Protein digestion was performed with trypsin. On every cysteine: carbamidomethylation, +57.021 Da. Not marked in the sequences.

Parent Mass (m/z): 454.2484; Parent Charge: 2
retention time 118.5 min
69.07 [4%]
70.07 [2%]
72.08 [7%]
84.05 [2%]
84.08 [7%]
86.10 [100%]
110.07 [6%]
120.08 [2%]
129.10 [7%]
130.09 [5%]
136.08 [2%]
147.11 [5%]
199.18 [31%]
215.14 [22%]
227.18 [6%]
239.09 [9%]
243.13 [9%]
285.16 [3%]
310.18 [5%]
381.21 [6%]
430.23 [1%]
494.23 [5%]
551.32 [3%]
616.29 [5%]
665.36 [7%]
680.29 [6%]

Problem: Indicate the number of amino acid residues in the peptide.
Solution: 8 residues in total.

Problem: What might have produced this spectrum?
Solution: IENGIAYK
Reliability: 0.98

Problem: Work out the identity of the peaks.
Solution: 86.10 immonium L/I; 215.14 a2; 243.13 b2; 129.10 y1-H2O; 665.36 y6; 84.08 immonium K-NH3; 381.21 y3; 147.11 y1; 310.18 y2; 130.09 y1-NH3; 551.32 y5; 285.16 internal NGI; 136.08 immonium Y; 84.05 immonium E-H2O

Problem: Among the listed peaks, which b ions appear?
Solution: b2.